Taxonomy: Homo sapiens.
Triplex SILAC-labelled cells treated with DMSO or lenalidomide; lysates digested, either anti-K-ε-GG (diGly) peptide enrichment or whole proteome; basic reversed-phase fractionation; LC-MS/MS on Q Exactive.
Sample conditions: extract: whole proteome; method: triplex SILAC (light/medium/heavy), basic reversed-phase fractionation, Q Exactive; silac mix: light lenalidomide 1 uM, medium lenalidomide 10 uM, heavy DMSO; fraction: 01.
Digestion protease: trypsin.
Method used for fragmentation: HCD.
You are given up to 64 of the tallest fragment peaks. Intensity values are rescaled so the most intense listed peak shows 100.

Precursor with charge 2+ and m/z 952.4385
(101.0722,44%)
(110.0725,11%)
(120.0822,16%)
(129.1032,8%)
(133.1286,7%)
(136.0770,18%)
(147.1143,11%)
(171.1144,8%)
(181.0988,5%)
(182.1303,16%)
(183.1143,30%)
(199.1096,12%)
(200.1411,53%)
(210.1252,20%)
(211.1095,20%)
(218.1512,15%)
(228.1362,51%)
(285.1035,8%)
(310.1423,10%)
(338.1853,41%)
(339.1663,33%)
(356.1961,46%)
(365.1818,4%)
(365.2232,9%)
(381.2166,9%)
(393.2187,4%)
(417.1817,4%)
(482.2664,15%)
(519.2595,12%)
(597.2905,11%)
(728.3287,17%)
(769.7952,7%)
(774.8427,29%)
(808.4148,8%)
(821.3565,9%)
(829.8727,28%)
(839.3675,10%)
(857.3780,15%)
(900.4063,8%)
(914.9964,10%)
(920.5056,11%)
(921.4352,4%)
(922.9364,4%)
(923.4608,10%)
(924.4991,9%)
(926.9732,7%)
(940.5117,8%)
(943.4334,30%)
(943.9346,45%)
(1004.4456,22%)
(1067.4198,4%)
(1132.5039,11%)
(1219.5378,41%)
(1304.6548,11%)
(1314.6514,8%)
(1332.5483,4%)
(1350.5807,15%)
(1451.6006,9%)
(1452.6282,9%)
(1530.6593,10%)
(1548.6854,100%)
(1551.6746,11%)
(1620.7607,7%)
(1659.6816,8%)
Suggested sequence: QVQPTMSQFEMDTYAK
Chance of being right: 99%
Theoretical neutral mass: 1902.8492 Da | Precursor mass error: +7.0 ppm | Matched intensity: 75% | Backbone bonds with an ion: 13 of 15 | Source protein: Neurobeachin-like protein 2 (NBEAL2, Q6ZNJ1) | Residues: 1717-1732 | Order not shown by the fragments: Q1-V2, P4-T5
Marked peaks: y(13)+ 1548.6854; a(2)+ 200.1411; b(2)+ 228.1362; b(3)+ 356.1961; prec-NH3++ 943.9346; a(1)+ 101.0722; b(3)-H2O+ 338.1853; y(10)+ 1219.5378; b(3)-NH3+ 339.1663; prec-H2O++ 943.4334; y(13)++ 774.8427; y(14)-H2O++ 829.8727; y(8)+ 1004.4456; b(2)-NH3+ 211.1095; b(2)-H2O+ 210.1252; immonium Y 136.0770; y(6)+ 728.3287; immonium F 120.0822; y(4)+ 482.2664; y(11)+ 1350.5807; y(7)+ 857.3780; y(2)+ 218.1512; internal PT 199.1096; y(1)+ 147.1143; y(9)+ 1132.5039; y(5)+ 597.2905; y(7)-H2O+ 839.3675; y(13)-H2O+ 1530.6593; y(3)+ 381.2166; internal PT-CO 171.1144; y(1)-H2O+ 129.1032; internal PT-H2O 181.0988; internal PTMS 417.1817